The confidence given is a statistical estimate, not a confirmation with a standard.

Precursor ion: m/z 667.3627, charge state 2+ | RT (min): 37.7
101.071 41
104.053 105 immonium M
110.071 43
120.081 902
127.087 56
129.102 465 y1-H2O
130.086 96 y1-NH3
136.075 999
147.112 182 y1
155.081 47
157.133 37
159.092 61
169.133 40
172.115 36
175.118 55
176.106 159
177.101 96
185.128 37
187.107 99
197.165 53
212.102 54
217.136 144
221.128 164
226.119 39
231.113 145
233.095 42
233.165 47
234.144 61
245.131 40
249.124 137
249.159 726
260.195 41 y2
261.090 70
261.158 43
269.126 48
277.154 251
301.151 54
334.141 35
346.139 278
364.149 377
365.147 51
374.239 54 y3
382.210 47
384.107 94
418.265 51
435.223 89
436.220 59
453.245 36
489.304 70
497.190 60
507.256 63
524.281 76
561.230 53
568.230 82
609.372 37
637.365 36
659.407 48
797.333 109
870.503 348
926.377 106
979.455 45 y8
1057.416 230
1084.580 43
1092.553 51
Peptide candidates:
#1 KLIDEMMVNLK (80%)
Measured neutral mass: 1332.711 Da
Probable co-eluting peptide: YADIPNGLAAISK [z=2] - y2 = 234.14; y4 = 418.27; y5 = 489.30; y7 = 659.41; y9 = 870.50

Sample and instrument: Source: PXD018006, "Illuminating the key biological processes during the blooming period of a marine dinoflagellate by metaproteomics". Sample source (organism): Prorocentrum donghaiense. Experimental condition: material: cells (field phytoplankton); setting: coastal sea, dinoflagellate bloom area; extract: tryptic peptides, high-pH reversed-phase fraction. Protease used: trypsin. MS/MS on Q Exactive HF, fragmentation by HCD.